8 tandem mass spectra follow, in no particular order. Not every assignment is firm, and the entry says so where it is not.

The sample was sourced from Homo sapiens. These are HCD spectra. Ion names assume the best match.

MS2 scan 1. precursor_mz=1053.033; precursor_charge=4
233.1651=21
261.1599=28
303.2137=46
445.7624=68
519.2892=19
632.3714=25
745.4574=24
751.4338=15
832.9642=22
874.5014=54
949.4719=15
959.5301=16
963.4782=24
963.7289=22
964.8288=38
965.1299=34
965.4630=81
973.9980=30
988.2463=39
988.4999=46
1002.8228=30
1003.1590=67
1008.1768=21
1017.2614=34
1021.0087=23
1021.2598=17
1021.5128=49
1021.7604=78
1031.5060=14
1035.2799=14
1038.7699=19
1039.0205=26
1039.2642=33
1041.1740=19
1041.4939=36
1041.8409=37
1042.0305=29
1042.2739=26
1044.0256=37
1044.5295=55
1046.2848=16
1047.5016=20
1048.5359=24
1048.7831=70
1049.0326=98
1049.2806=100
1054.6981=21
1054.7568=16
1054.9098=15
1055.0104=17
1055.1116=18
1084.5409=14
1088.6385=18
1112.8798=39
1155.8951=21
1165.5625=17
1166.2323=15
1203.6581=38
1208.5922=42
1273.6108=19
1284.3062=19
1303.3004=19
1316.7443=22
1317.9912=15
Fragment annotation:
m/z 233.17: a2+
m/z 261.16: b2+
m/z 832.96: y14++
m/z 959.53: b9+
m/z 965.13: b24+++
m/z 965.46: b24+++ 13C
m/z 1002.82: b25+++
m/z 1003.16: b25+++ 13C
m/z 1041.17: b26+++
m/z 1048.54: parent-H2O++++
m/z 1048.78: parent-NH3++++
m/z 1049.03: parent-NH3++++ 13C
m/z 1049.28: parent-NH3++++ 13C2
m/z 1165.56: y28+++
m/z 1208.59: b20++
Rank 1: LFVGGIKEDTEEHHLRDYFEEYGKIDTIEIITDRQ, weak, 60%; else something else, weak, 40%
Measured neutral mass: 4208.103 Da

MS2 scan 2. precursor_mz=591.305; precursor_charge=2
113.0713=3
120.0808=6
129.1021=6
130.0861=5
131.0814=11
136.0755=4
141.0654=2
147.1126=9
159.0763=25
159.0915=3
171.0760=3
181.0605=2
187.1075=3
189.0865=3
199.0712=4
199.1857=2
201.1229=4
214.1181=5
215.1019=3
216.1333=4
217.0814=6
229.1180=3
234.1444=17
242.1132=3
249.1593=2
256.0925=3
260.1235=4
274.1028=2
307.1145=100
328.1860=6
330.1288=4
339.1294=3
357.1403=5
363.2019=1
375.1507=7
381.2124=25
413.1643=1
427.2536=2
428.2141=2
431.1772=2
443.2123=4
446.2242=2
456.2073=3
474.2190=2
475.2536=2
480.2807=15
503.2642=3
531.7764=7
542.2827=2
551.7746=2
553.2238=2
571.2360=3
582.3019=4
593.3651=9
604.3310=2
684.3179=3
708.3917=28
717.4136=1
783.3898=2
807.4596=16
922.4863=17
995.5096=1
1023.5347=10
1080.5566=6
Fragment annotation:
m/z 120.08: Imm-F
m/z 129.10: y1-H2O+
m/z 130.09: y1-NH3+
m/z 131.08: a2+
m/z 141.07: b2-H2O+
m/z 147.11: y1+
m/z 159.08: b2+
m/z 187.11: int DV-CO
m/z 189.09: int TD-CO
m/z 199.07: int TD-H2O
m/z 201.12: int DI-CO
m/z 215.10: int DV
m/z 216.13: y2-H2O+
m/z 217.08: int TD
m/z 229.12: int DI
m/z 234.14: y2+
m/z 242.11: b3-H2O+
m/z 256.09: int GTD-H2O
m/z 260.12: b3+
m/z 274.10: int GTD
m/z 328.19: int VDI
m/z 330.13: int DVD
m/z 357.14: b4-H2O+
m/z 363.20: y3-H2O+
m/z 375.15: b4+
m/z 381.21: y3+
m/z 427.25: int VDIV
m/z 431.18: int TDVD
m/z 443.21: int DVDI
m/z 446.22: a5+
m/z 456.21: b5-H2O+
m/z 474.22: b5+
m/z 475.25: int DIVF
m/z 480.28: y4+
m/z 503.26: y9-H2O++
m/z 531.78: y10-H2O++
m/z 571.24: b6-H2O+
m/z 582.30: parent-H2O++
m/z 593.37: y5+
m/z 684.32: b7-H2O+
m/z 708.39: y6+
m/z 783.39: b8-H2O+
m/z 807.46: y7+
m/z 922.49: y8+
m/z 1023.53: y9+
m/z 1080.56: y10+
Rank 1: TGTDVDIVFSK, very strong, 99%
PTMs: none; Formula: C52H84N12O19; Source protein: Tubulin polymerization-promoting protein family member 3 (TPPP3, Q9BW30); Residues: 51-61; Measured neutral mass: 1180.595 Da; Stretches of unproven order: none

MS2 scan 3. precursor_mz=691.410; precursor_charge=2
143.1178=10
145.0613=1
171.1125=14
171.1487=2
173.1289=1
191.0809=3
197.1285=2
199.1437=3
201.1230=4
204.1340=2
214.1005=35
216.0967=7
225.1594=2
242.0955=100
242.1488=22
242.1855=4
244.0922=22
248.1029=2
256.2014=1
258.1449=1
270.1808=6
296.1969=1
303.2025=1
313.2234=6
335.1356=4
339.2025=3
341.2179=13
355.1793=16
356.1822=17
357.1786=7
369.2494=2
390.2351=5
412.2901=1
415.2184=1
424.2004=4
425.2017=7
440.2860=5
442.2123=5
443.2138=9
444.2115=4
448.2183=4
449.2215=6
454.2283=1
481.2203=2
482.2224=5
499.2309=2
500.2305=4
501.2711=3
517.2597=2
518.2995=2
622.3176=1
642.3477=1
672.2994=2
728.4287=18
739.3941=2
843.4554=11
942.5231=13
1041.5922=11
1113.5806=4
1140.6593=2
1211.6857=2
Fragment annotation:
m/z 143.12: a2+
m/z 171.11: b2+
m/z 204.13: y2+
m/z 242.15: b3+
m/z 270.18: int VAV
m/z 303.20: y3+
m/z 313.22: a4+
m/z 339.20: int PIQ
m/z 341.22: b4+
m/z 369.25: int VAVV
m/z 390.24: y4+
m/z 412.29: a5+
m/z 440.29: b5+
m/z 454.23: int DPIQ
m/z 501.27: y5-NH3+
m/z 728.43: y7+
m/z 843.46: y8+
m/z 942.52: y9+
m/z 1041.59: y10+
m/z 1140.66: y11+
Rank 1: AVAVVVDPIQSVKG, strong, 90%
PTMs: none; Formula: C62H108N16O19; Source protein: 26S proteasome non-ATPase regulatory subunit 14 (PSMD14, O00487); Residues: 140-153; Measured neutral mass: 1380.805 Da; Stretches of unproven order: A1-V2, P8-Q10, K13-G14

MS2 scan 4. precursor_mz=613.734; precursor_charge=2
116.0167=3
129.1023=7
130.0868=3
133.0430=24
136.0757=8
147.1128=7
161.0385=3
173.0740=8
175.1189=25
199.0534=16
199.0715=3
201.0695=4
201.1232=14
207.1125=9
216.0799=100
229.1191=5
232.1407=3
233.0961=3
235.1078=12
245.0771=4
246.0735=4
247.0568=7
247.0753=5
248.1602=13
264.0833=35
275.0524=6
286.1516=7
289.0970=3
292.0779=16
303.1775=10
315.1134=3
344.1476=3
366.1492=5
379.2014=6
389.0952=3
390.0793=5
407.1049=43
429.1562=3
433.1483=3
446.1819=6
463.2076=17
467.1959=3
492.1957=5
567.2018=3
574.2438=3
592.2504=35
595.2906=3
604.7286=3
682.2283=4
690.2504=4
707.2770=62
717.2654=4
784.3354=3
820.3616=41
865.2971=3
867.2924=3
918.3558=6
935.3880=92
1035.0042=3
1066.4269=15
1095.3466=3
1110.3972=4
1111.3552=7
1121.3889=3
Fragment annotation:
m/z 133.04: a1+
m/z 175.12: y1+
m/z 201.12: int DI-CO
m/z 229.12: int DI
m/z 245.08: int DE
m/z 247.08: int MD
m/z 264.08: a2+
m/z 286.15: y2-NH3+
m/z 289.10: int C[Carbamidomethyl]Q
m/z 292.08: b2+
m/z 303.18: y2+
m/z 344.15: int DID
m/z 389.10: b3-H2O+
m/z 407.10: b3+
m/z 446.18: y3-NH3+
m/z 463.21: y3+
m/z 574.24: y4-H2O+
m/z 592.25: y4+
m/z 604.73: parent-H2O++
m/z 690.25: y5-NH3+
m/z 707.28: y5+
m/z 820.36: y6+
m/z 918.36: y7-NH3+
m/z 935.39: y7+
m/z 1066.43: y8+
Rank 1: C[Carbamidomethyl]MDIDEC[Carbamidomethyl]QR, very strong, 99%
PTMs: carbamidomethylation on C1 and carbamidomethylation on C7; Formula: C45H75N15O19S3; Source protein: Fibrillin-1 (FBN1, P35555); Residues: 1111-1119; Measured neutral mass: 1225.453 Da; Stretches of unproven order: none

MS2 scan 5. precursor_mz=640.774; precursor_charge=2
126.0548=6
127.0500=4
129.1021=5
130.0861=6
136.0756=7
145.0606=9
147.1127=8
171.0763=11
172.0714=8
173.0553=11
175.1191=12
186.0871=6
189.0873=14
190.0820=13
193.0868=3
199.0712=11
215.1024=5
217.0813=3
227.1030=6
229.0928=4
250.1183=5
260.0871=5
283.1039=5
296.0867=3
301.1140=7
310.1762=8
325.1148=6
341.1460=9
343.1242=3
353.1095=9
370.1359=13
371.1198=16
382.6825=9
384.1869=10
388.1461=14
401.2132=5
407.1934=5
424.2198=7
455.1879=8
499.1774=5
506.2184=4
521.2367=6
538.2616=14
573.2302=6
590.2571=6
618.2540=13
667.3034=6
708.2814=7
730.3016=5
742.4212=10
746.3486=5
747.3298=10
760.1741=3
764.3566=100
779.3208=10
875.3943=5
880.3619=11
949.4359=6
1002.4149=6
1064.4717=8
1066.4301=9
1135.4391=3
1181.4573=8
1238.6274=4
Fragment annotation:
m/z 129.10: y1-H2O+
m/z 130.09: y1-NH3+
m/z 136.08: Imm-Y
m/z 145.06: int N[Deamidated]G-CO
m/z 147.11: y1+
m/z 173.06: int N[Deamidated]G
m/z 186.09: int GQ
m/z 189.09: a2+
m/z 199.07: b2-H2O+
m/z 217.08: b2+
m/z 227.10: int PE
m/z 229.09: int NN
m/z 260.09: int SN[Deamidated]G
m/z 301.11: int N[Deamidated]GQ
m/z 310.18: y2+
m/z 341.15: int PEN
m/z 371.12: b4-H2O+
m/z 382.68: y6++
m/z 388.15: int SN[Deamidated]GQ
m/z 407.19: y3-NH3+
m/z 424.22: y3+
m/z 455.19: int PENN
m/z 499.18: b5-H2O+
m/z 521.24: y4-NH3+
m/z 538.26: y4+
m/z 618.25: int PENNY
m/z 667.30: y5+
m/z 746.35: y6-H2O+
m/z 747.33: y6-NH3+
m/z 764.36: y6+
m/z 875.39: y7-NH3+
m/z 949.44: y8+
m/z 1064.47: y9+
Rank 1: ESN[Deamidated]GQPENNYK, very strong, 98%
PTMs: deamidation on N3; Formula: C52H77N15O23; Measured neutral mass: 1279.533 Da; Stretches of unproven order: E1-S2, G4-Q5

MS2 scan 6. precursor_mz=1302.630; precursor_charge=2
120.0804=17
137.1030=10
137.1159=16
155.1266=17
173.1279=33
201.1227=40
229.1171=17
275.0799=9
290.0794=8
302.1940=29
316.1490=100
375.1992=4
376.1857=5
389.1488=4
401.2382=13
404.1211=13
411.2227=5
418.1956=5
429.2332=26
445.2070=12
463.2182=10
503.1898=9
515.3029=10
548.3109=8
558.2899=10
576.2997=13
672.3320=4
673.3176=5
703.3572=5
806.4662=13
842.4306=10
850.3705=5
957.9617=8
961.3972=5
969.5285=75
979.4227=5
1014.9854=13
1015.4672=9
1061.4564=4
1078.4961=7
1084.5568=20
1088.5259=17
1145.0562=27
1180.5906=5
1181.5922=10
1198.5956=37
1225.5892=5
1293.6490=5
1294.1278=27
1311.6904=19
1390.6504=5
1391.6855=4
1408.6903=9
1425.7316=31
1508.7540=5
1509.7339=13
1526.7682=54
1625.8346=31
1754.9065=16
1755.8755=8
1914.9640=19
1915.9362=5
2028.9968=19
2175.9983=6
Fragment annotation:
m/z 120.08: Imm-F
m/z 173.13: a2+
m/z 201.12: b2+
m/z 316.15: b3+
m/z 389.15: int C[Carbamidomethyl]EV
m/z 411.22: b4-H2O+
m/z 429.23: b4+
m/z 548.31: a5+
m/z 558.29: b5-H2O+
m/z 576.30: b5+
m/z 672.33: b6-H2O+
m/z 673.32: b6-NH3+
m/z 850.37: b7+
m/z 957.96: y16++
m/z 961.40: b8-H2O+
m/z 969.53: y8+
m/z 979.42: b8+
m/z 1014.99: y17++
m/z 1061.46: b9-NH3+
m/z 1078.50: b9+
m/z 1084.56: y9+
m/z 1088.53: y18++
m/z 1145.06: y19++
m/z 1180.59: y10-H2O+
m/z 1198.60: y10+
m/z 1293.65: y11-H2O+
m/z 1294.13: parent-NH3++
m/z 1311.69: y11+
m/z 1408.69: y12-NH3+
m/z 1425.73: y12+
m/z 1508.75: y13-H2O+
m/z 1509.73: y13-NH3+
m/z 1526.77: y13+
m/z 1625.83: y14+
m/z 1754.91: y15+
m/z 2176.00: y18+
Rank 1: SLDLFNC[Carbamidomethyl]EVTNLNDYGENVFKL, strong, 90%
PTMs: carbamidomethylation on C7; Formula: C115H174N28O39S; Source protein: Putative uncharacterized protein ANP32CP (ANP32CP, O43423); Residues: 113-134; Measured neutral mass: 2603.245 Da; Stretches of unproven order: S1-L2, Y15-L22

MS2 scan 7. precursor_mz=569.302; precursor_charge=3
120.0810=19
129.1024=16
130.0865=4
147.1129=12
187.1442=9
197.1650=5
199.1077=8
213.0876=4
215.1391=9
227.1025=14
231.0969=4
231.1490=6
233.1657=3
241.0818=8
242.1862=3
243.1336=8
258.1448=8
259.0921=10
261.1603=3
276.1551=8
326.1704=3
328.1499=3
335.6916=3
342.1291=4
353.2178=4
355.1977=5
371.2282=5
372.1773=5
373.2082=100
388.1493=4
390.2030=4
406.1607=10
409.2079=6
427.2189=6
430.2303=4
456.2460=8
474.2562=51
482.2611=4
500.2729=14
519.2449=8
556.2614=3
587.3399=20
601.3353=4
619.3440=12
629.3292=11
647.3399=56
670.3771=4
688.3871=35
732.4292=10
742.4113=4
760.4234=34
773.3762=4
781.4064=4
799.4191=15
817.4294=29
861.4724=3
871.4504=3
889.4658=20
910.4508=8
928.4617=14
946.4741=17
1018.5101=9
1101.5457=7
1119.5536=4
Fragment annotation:
m/z 120.08: Imm-F
m/z 129.10: y1-H2O+
m/z 130.09: y1-NH3+
m/z 147.11: y1+
m/z 187.14: int TL-CO
m/z 199.11: int TP
m/z 213.09: int ET-H2O
m/z 215.14: int TL
m/z 227.10: int PE
m/z 231.10: int ET
m/z 233.17: int FL-CO
m/z 241.08: int EE-H2O
m/z 242.19: b2+
m/z 243.13: int IE
m/z 258.14: y2-H2O+
m/z 259.09: int EE
m/z 261.16: int FL
m/z 276.16: y2+
m/z 328.15: int TPE
m/z 335.69: y6-H2O++
m/z 353.22: b3-H2O+
m/z 355.20: y3-H2O+
m/z 371.23: b3+
m/z 372.18: int IEE
m/z 373.21: y3+
m/z 388.15: int EEF-H2O
m/z 390.20: int EFL
m/z 406.16: int EEF
m/z 456.25: y4-H2O+
m/z 474.26: y4+
m/z 482.26: b4-H2O+
m/z 500.27: b4+
m/z 519.24: int IEEF
m/z 587.34: y5+
m/z 619.34: a5+
m/z 629.33: b5-H2O+
m/z 647.34: b5+
m/z 670.38: y6-H2O+
m/z 688.39: y6+
m/z 732.43: a6+
m/z 742.41: b6-H2O+
m/z 760.42: b6+
m/z 799.42: y7-H2O+
m/z 817.43: y7+
m/z 861.47: a7+
m/z 871.45: b7-H2O+
m/z 889.47: b7+
m/z 928.46: y8-H2O+
m/z 946.47: y8+
m/z 1018.51: b8+
m/z 1101.55: b9-H2O+
m/z 1119.55: b9+
Rank 1: KIEEFLEETLTPEK, very strong, 99%
PTMs: none; Formula: C77H124N16O27; Source protein: Chloride intracellular channel protein 5 (CLIC5, Q9NZA1); Residues: 246-259; Measured neutral mass: 1704.884 Da; Stretches of unproven order: K1-I2

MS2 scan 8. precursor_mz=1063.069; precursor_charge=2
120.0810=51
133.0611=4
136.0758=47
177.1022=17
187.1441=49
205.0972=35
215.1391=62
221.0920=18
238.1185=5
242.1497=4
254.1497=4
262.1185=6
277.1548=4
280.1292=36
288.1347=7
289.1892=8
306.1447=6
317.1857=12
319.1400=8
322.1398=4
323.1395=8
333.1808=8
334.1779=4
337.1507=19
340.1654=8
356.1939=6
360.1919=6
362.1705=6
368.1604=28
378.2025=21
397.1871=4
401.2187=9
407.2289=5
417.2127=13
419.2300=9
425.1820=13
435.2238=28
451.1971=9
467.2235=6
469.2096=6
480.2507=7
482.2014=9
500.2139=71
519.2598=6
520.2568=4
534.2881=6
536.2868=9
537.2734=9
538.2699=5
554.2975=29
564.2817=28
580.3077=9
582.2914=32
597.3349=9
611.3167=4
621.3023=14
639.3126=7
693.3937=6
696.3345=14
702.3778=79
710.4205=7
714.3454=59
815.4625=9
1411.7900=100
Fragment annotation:
m/z 242.15: int GAL
m/z 289.19: y3+
m/z 356.19: int LQN
m/z 534.29: y6+
m/z 696.33: b5-H2O+
m/z 702.38: y8+
m/z 714.35: b5+
m/z 815.46: y9+
m/z 1411.79: y15+
Rank 1: [Carbamyl]-WRDGRGALQNIIPASTGAAK, strong, 90%
PTMs: carbamylation on the N-terminus; Formula: C91H149N31O28; Source protein: Glyceraldehyde-3-phosphate dehydrogenase (GAPDH, P04406); Residues: 196-215; Measured neutral mass: 2124.123 Da; Stretches of unproven order: W1-R5, G6-I11, P13-A14, S15-G17, A18-K20